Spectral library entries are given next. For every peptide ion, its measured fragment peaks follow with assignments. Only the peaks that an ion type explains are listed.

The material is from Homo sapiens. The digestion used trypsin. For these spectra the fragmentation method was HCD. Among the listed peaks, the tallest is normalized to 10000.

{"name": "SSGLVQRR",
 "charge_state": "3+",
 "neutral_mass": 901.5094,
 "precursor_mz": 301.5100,
 "msms": [[112.087,576,"imm(R-NH3)"],[143.118,2845,"int. GL-CO"],[147.076,2632,"a(2)"],[157.108,237,"y(1)-H2O"],[171.113,579,"int. GL"],[175.071,1118,"b(2)"],[175.119,4668,"y(1)"],[230.145,358,"y(3) 2+"],[258.144,517,"int. SGL"],[271.162,1431,"y(4)-NH3 2+"],[279.677,1662,"y(4) 2+"],[285.166,382,"int. QR"],[314.194,353,"y(2)-NH3"],[336.219,1458,"y(5) 2+"],[364.729,10000,"y(6) 2+"],[399.242,1376,"y(7)-H2O 2+"],[408.245,5777,"y(7) 2+"],[442.250,4274,"y(3)-NH3"],[459.277,528,"y(3)"],[541.318,3419,"y(4)-NH3"],[558.352,431,"y(4)"]]}
Match confidence: high

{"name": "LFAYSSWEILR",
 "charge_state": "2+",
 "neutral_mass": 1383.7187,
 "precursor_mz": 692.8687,
 "msms": [[102.055,194,"imm(E)"],[120.081,9004,"imm(F)"],[136.076,2834,"imm(Y)"],[158.093,230,"y(1)-NH3"],[159.092,971,"imm(W)"],[175.119,2325,"y(1)"],[191.118,771,"int. FA-CO"],[199.180,560,"int. IL-CO"],[207.113,1140,"int. AY-CO"],[215.139,271,"int. EI-CO"],[219.113,816,"int. FA"],[227.176,173,"int. IL"],[233.165,10000,"a(2)"],[235.107,348,"int. AY"],[243.134,237,"int. EI"],[251.103,234,"int. YS"],[261.160,7939,"b(2)"],[274.118,161,"int. SW"],[288.203,745,"y(2)"],[332.197,2822,"b(3)"],[401.287,699,"y(3)"],[403.162,162,"int. SWE"],[530.330,764,"y(4)"],[716.412,1295,"y(5)"],[803.441,3086,"y(6)"],[872.465,170,"y(7)-H2O"],[890.473,7192,"y(7)"],[1035.525,183,"y(8)-H2O"],[1053.538,5498,"y(8)"],[1106.557,486,"y(9)-H2O"],[1124.574,9941,"y(9)"],[1271.645,1149,"y(10)"]]}
Match confidence: high

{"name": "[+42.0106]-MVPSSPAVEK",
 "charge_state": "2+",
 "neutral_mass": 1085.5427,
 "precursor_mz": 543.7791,
 "msms": [[146.064,371,"a(1)"],[147.113,1332,"y(1)"],[157.098,892,"int. PS-CO"],[167.082,464,"int. PS-H2O"],[169.097,607,"int. PA"],[171.113,374,"int. AV"],[174.058,702,"b(1)"],[185.092,904,"int. PS"],[254.113,902,"int. PSS-H2O"],[256.129,471,"int. SPA"],[258.144,1106,"y(2)-H2O"],[268.166,507,"int. PAV"],[272.124,378,"int. PSS"],[273.128,767,"b(2)"],[276.153,722,"y(2)"],[306.671,500,"y(6)-H2O 2+"],[375.224,528,"y(3)"],[397.206,818,"int. PAVE"],[407.719,9517,"y(8) 2+"],[440.215,694,"int. PSSPA"],[539.282,1100,"int. PSSPAV"],[612.331,589,"y(6)-H2O"],[630.345,2480,"y(6)"],[699.371,367,"y(7)-H2O"],[717.377,4888,"y(7)"],[796.419,631,"y(8)-H2O"],[814.430,10000,"y(8)"]]}
Match confidence: high

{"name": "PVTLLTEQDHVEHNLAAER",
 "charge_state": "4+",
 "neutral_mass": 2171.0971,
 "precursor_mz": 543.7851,
 "msms": [[101.072,1088,"imm(Q)"],[102.056,1772,"imm(E)"],[110.072,5718,"imm(H)"],[169.134,10000,"a(2)"],[175.120,2207,"y(1)"],[197.129,3982,"b(2)"],[298.178,1609,"b(3)"],[375.199,1304,"y(3)"],[446.238,3433,"y(4)"],[559.325,1519,"y(5)"],[588.302,2225,"y(10) 2+"],[673.368,1343,"y(6)"],[701.329,1619,"y(12)-NH3 2+"],[709.843,839,"y(12) 2+"],[710.344,1038,"y(12) 2+ 13C"],[774.365,1057,"y(13) 2+"],[810.424,1160,"y(7)"],[824.892,2988,"y(14) 2+"],[881.433,2507,"y(15) 2+"],[939.474,1560,"y(8)"]]}
Match confidence: high